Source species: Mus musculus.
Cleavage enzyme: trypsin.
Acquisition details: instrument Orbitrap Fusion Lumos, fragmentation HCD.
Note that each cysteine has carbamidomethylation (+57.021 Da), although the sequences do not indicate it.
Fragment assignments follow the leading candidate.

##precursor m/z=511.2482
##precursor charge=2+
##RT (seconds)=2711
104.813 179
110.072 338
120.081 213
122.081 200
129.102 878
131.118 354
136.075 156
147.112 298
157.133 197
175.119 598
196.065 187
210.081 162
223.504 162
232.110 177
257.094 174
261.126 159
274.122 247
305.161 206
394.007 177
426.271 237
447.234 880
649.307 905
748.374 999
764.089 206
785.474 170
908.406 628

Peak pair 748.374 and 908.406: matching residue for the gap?
A gap of 160.032 fits cysteine (C) with carbamidomethylation, residue mass 160.031.

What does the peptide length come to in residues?
8 residues long.

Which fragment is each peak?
{"y1": 175.119, "b2": 274.122, "y5": 649.307, "y6": 748.374, "y7": 908.406}

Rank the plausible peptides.
- ICVCNTVR (99%)

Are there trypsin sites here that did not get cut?
No missed sites.

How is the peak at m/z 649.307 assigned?
m/z 649.307, ion y5, the last 5 residues (CNTVR), charge 1+.

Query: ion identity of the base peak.
The peak at m/z 748.374 comes from y6, that is, the last 6 residues (VCNTVR), charge 1+.